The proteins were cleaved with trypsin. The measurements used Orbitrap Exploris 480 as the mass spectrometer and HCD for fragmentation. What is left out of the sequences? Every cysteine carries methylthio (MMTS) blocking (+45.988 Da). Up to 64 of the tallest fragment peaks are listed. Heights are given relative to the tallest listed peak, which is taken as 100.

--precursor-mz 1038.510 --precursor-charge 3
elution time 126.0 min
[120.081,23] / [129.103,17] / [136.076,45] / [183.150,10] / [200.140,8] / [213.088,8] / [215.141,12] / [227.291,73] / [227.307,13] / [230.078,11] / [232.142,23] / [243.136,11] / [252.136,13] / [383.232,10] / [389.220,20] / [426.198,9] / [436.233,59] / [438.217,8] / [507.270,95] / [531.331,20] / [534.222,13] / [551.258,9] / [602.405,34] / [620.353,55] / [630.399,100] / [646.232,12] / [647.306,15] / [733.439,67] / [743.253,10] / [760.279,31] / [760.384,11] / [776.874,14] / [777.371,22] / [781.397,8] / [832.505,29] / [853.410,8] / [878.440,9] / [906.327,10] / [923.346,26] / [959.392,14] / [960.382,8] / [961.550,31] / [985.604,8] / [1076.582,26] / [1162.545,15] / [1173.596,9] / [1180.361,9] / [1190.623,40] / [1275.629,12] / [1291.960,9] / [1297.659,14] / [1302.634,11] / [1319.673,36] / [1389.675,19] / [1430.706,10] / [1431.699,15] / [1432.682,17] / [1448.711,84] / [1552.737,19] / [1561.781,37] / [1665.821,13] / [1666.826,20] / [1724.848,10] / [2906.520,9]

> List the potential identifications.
{"KIAAFVPNDGCLNYIEENDEVLIAGFGR": 0.99}

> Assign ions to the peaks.
630.399 [b6] | 507.270 [y5] | 1448.711 [y13] | 733.439 [y7] | 436.233 [y4] | 620.353 [y6] | 136.076 [imm Y] | 1190.623 [y11] | 1561.781 [y14] | 1319.673 [y12] | 602.405 [a6] | 961.550 [y9] | 832.505 [y8] | 1076.582 [y10] | 120.081 [imm F] | 232.142 [y2] | 777.371 [b14^2 iso1] | 531.331 [b5] | 389.220 [AAFV internal] | 1666.826 [b15 iso1] | 1389.675 [b13] | 1552.737 [b14] | 1432.682 [b26-18^2] | 1162.545 [b11] | 1431.699 [y13-18 iso1] | 776.874 [b14^2] | 1665.821 [b15] | 646.232 [PNDGCL internal] | 215.141 [IE-28 internal] | 1275.629 [b12] | 1302.634 [y12-17] | 243.136 [IE internal] | 230.078 [ND internal] | 1724.848 [y15] | 1430.706 [y13-18] | 1173.596 [y11-17] | 426.198 [VPND internal] | 781.397 [y14^2]

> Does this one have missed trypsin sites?
No cut occurred after K1, so the count is 1.